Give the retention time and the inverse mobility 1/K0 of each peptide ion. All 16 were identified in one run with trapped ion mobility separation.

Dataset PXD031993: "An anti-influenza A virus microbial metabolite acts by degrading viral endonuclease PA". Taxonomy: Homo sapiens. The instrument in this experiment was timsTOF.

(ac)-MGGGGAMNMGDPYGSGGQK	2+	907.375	29.2	1.089
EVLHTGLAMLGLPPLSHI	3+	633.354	81.2	0.870
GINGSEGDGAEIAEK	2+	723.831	18.3	0.973
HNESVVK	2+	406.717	3.3	0.792
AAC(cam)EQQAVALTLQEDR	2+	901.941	39.4	1.131
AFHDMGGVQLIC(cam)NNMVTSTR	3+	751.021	53.0	0.919
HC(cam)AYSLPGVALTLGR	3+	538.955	57.8	0.879
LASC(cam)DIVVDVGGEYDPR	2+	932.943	53.4	1.186
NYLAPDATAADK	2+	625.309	21.8	0.941
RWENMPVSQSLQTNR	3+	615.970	32.0	0.820
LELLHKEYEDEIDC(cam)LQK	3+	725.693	45.0	0.936
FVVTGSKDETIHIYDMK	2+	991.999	41.7	1.214
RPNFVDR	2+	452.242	9.2	0.810
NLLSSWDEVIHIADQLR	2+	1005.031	87.9	1.192
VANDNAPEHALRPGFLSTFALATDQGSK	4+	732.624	61.0	1.028
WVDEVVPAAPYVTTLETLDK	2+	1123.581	81.9	1.253